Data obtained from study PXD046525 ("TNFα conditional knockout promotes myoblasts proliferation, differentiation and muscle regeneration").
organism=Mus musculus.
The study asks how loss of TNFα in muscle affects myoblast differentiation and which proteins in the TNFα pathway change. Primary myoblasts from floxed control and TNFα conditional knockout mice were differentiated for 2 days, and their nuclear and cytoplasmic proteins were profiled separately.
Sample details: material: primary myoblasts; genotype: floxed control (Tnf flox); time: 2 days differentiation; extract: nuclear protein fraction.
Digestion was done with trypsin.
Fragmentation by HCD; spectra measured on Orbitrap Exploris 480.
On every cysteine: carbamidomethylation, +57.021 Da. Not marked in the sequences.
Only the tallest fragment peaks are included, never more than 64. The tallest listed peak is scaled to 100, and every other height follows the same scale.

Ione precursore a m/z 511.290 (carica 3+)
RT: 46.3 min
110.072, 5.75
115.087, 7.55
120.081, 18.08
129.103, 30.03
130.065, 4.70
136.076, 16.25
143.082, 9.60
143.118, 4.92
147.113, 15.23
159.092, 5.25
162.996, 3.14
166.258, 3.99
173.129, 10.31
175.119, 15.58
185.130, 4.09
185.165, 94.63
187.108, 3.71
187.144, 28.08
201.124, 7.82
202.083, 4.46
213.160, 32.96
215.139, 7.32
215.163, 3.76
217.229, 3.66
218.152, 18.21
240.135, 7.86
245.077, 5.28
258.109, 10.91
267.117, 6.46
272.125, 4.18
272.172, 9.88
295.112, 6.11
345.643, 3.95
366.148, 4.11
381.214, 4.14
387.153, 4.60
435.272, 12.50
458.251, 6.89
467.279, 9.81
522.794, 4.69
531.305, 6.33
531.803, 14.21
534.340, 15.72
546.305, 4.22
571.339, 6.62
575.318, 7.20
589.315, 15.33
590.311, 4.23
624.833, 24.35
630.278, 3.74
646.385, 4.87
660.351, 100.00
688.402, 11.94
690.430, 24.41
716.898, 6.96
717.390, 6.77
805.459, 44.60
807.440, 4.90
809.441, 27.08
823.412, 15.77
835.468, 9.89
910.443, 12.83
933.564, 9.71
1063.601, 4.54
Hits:
#1 VIAADEKDGVVFIR [99%]
Theoretical neutral mass: 1530.8406 Da; Matched intensity: 58%; Backbone bonds with an ion: 11 of 13; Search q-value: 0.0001; Neutral mass: 1530.848 Da
Annotation:
110.072, 5.75 <?>
115.087, 7.55 <internal AA-CO>
120.081, 18.08 <immonium F>
129.103, 30.03 <?>
130.065, 4.70 <?>
136.076, 16.25 <?>
143.082, 9.60 <internal AA>
143.118, 4.92 <?>
147.113, 15.23 <?>
159.092, 5.25 <?>
162.996, 3.14 <?>
166.258, 3.99 <?>
173.129, 10.31 <?>
175.119, 15.58 <y1>
185.130, 4.09 <internal IA>
185.165, 94.63 <a2>
187.108, 3.71 <?>
187.144, 28.08 <?>
201.124, 7.82 <?>
202.083, 4.46 <?>
213.160, 32.96 <b2>
215.139, 7.32 <?>
215.163, 3.76 <?>
217.229, 3.66 <?>
218.152, 18.21 <?>
240.135, 7.86 <?>
245.077, 5.28 <internal DE>
258.109, 10.91 <internal AAD>
267.117, 6.46 <?>
272.125, 4.18 <internal DGV>
272.172, 9.88 <?>
295.112, 6.11 <?>
345.643, 3.95 <?>
366.148, 4.11 <?>
381.214, 4.14 <?>
387.153, 4.60 <internal AADE>
435.272, 12.50 <y3>
458.251, 6.89 <?>
467.279, 9.81 <y8++>
522.794, 4.69 <y9-H2O++>
531.305, 6.33 <?>
531.803, 14.21 <y9++>
534.340, 15.72 <y4>
546.305, 4.22 <?>
571.339, 6.62 <?>
575.318, 7.20 <?>
589.315, 15.33 <y10++>
590.311, 4.23 <?>
624.833, 24.35 <y11++>
630.278, 3.74 <?>
646.385, 4.87 <?>
660.351, 100.00 <y12++>
688.402, 11.94 <?>
690.430, 24.41 <y6>
716.898, 6.96 <y13++>
717.390, 6.77 <?>
805.459, 44.60 <y7>
807.440, 4.90 <?>
809.441, 27.08 <?>
823.412, 15.77 <?>
835.468, 9.89 <?>
910.443, 12.83 <?>
933.564, 9.71 <y8>
1063.601, 4.54 <?>